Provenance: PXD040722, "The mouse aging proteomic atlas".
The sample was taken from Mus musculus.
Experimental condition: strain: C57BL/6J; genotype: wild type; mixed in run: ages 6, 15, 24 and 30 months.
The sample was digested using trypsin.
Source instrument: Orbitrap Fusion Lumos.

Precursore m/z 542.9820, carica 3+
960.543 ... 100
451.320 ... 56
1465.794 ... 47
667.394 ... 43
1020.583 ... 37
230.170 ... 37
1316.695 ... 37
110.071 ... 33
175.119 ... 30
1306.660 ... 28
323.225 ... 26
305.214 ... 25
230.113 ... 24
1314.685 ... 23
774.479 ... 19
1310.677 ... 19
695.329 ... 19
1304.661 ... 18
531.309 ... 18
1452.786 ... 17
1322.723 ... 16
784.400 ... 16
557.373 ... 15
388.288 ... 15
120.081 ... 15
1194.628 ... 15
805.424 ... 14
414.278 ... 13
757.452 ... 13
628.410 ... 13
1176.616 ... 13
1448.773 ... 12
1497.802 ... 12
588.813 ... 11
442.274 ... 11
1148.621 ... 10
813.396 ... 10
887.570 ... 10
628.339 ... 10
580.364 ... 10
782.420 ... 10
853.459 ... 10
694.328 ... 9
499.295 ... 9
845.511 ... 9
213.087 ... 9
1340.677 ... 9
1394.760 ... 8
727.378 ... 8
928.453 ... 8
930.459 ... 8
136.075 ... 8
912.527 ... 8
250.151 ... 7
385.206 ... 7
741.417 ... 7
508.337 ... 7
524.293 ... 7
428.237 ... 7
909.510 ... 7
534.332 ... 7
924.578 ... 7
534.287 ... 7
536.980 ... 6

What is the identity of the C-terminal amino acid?
The residue is lysine (K).

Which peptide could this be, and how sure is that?
(tmtpro)-RLAEADSEK(tmtpro)
Certainty: confident

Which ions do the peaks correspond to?
960.543 b6; 451.320 y1; 667.394 y3; 323.225 b3++; 305.214 intact tag; 774.479 b4; 557.373 b2-NH3; 757.452 b4-NH3; 628.410 b3-NH3; 1176.616 b8; 588.813 b8++; 1148.621 y8-H2O; 580.364 y2; 782.420 y4; 853.459 y5; 845.511 b5; 385.206 internal-LAEA; 524.293 b7++; 536.980 p-H2O+++

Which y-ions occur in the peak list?
y1, y2, y3, y4 and y5.

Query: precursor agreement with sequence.
The theoretical m/z is 542.9817, which gives an error of +0.5 ppm.

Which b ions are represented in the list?
b3, b4, b5, b6, b7 and b8.